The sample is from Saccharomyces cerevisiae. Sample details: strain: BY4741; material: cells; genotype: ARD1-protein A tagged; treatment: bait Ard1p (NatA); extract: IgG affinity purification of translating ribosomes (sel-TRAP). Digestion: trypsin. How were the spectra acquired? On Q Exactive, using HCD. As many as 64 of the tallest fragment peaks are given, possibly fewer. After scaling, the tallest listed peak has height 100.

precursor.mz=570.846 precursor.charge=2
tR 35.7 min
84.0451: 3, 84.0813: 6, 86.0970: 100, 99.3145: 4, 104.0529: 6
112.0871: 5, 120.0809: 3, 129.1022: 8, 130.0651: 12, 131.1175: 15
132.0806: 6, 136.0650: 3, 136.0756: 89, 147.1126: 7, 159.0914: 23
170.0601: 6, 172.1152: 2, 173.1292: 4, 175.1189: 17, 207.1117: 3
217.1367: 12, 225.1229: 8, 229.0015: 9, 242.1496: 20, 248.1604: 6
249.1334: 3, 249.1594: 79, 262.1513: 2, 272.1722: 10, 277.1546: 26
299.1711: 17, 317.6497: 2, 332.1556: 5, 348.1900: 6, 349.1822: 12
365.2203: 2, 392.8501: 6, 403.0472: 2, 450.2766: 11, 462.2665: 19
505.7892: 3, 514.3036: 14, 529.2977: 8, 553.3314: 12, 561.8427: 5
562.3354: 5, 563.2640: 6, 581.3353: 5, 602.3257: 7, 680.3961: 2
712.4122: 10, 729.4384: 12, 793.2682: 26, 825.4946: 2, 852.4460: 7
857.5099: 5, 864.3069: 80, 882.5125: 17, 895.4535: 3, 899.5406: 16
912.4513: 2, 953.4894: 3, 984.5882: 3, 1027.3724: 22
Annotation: y1 +R at 175.1189, y2 +P at 272.1722, y6 at 729.4384, y6++ at 365.2203, y8 +GI at 899.5406, y8++ at 450.2766, y9++ +Q at 514.3036, b2 +LQ at 242.1496, b3 +G at 299.1711, y6-NH3 at 712.4122, y7-NH3 at 825.4946, y8-NH3 at 882.5125, y9-NH3++ at 505.7892, b2-NH3 at 225.1229, parent-H2O++ at 561.8427, parent-NH3++ at 562.3354, immonium Q-NH3 at 84.0451, immonium L/I at 86.0970, immonium R-NH3 at 112.0871
Candidate peptides:
1. LQGISTLRPR - 0.99
Modifications: none; Formula: C49H89N17O14; Theoretical neutral mass: 1139.6775 Da; Share of listed intensity explained: 33%; Order not shown by the fragments: S5-R8